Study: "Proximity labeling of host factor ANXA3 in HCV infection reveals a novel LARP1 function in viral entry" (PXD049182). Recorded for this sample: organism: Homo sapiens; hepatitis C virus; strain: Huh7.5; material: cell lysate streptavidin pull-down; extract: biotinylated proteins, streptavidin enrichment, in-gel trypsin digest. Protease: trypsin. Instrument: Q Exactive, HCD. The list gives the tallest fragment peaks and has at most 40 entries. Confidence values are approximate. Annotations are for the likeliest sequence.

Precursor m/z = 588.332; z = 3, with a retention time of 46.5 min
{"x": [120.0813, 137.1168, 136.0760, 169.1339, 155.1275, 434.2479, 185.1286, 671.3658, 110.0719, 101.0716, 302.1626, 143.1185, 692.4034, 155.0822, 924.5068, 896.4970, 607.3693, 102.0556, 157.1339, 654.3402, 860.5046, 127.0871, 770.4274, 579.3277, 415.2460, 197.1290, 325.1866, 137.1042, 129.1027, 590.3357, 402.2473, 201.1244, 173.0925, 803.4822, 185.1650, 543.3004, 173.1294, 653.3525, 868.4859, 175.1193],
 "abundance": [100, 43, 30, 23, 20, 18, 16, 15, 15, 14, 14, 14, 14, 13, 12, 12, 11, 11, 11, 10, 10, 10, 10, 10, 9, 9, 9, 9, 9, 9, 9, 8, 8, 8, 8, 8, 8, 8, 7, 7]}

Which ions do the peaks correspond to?
155.1275 = y1 +K(+8) | 302.1626 = y2 +M(ox) | 415.2460 = y3 +I | 543.3004 = y4 +Q | 671.3658 = y5 +Q | 770.4274 = y6 +V | 434.2479 = y7 2+ +P | 924.5068 = y8 +G | 185.1286 = b2 +IA | 579.3277 = b5 +K(+8)EE | 692.4034 = b6 +I | 896.4970 = b8 +FG | 137.1168 = y1-H2O | 607.3693 = y5-CH4SO | 654.3402 = y5-NH3 | 803.4822 = y7-CH4SO | 402.2473 = y7-CH4SO 2+ | 860.5046 = y8-CH4SO | 157.1339 = a2 | 127.0871 = internal GP-CO | 155.0822 = internal GP | 169.1339 = internal PV-CO | 197.1290 = internal PV | 325.1866 = internal PVQ | 101.0716 = imm(Q) | 102.0556 = imm(E) | 120.0813 = imm(F)

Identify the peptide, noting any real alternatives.
IAK(+8)EEIFGPVQQIM(ox)K(+8) - confident

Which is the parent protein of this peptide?
Aldehyde dehydrogenase 1A1 (ALDH1A1, P00352, Homo sapiens), residues 396 to 410.

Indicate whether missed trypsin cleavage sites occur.
Missed cleavages: none.

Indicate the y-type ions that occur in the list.
y1, y2, y3, y4, y5, y6, y7 and y8.

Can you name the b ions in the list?
b2, b5, b6 and b8.